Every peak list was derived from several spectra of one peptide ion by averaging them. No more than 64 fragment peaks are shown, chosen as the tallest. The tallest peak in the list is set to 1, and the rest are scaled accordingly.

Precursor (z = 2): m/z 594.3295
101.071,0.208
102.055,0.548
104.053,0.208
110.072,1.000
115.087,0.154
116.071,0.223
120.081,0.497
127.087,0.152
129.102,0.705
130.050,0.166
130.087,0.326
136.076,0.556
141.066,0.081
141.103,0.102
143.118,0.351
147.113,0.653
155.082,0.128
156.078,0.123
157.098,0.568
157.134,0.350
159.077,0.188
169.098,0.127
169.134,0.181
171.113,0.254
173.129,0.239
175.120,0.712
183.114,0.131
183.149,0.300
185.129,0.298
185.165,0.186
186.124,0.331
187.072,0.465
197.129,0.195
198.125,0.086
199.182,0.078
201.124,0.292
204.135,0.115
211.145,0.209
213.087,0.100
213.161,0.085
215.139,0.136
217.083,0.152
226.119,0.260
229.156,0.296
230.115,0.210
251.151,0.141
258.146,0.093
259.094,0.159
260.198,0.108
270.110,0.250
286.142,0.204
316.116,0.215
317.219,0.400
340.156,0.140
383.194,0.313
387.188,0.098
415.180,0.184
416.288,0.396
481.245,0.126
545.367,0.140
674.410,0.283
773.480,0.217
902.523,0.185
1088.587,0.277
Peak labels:
mz,ion
102.055,immonium E
129.102,a_2
130.087,y_1-NH3
147.113,y_1
157.098,b_2
258.146,a_3
260.198,y_2
286.142,b_3
316.116,GEE internal
317.219,y_3
387.188,a_4
415.180,b_4
416.288,y_4
545.367,y_5
674.410,y_6
773.480,y_7
902.523,y_8
1088.587,y_10
Plausible peptides:
#1 VGEEVEI[Oxidation]VGIK 99%
PTMs: oxidation on I7
Share of listed intensity explained: 34%
Cleavages seen: 10 of 10
Residues the ladder does not order: none

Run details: The origin of the sample is Escherichia coli. Dissociation method: HCD.